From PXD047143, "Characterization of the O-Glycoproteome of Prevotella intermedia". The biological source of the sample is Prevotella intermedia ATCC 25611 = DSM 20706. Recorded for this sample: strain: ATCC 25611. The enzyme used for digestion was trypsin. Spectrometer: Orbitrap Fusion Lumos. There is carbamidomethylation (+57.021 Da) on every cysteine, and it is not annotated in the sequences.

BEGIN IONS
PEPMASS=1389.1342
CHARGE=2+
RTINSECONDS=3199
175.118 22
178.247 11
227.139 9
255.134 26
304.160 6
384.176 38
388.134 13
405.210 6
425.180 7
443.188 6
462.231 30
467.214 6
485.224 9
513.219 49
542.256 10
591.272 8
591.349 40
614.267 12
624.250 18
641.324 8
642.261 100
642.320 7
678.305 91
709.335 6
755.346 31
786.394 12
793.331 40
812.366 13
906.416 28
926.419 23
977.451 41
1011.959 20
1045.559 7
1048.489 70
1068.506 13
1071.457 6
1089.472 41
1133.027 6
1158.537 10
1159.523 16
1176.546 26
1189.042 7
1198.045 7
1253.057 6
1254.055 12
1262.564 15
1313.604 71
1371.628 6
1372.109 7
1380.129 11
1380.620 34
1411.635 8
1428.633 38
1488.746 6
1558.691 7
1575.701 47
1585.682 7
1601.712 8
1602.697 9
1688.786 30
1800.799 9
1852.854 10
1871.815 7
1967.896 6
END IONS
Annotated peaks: 175.118 [y1+], 304.160 [y2+], 405.210 [y3+], 462.231 [y4+], 591.272 [y5+], 678.305 [y6+], 793.331 [y7+], 906.416 [y8+], 977.451 [y9+], 1048.489 [y10+], 1176.546 [y11+], 1313.604 [y12+], 1428.633 [y13+], 1575.701 [y14+], 1688.786 [y15+], 1011.959 [y18++], 1068.506 [y19++], 1133.027 [y20++], 255.134 [b2+], 384.176 [b3+], 513.219 [b4+], 642.261 [b5+], 755.346 [b6+], 812.366 [b7+], 1089.472 [b9+], 1601.712 [b13+], 1800.799 [b15+], 1159.523 [y11-NH3+], 1189.042 [y21-NH3++], 1253.057 [y22-H2O++], 624.250 [b5-H2O+], 1071.457 [b9-H2O+], 1967.896 [b17-NH3+], 227.139 [a2+], 485.224 [a4+], 614.267 [a5+], 1380.129 [parent-H2O++], 1380.620 [parent-NH3++], 388.134 [int EEE]
ID: [Delta:H(2)C(2)]-LDEEELGNYLFDHQAALDSEGTER
Posterior probability: 0.90
Mods: an acetaldehyde adduct on the N-terminus
Precursor mass error: +2.7 ppm
Bond coverage: 21 of 23
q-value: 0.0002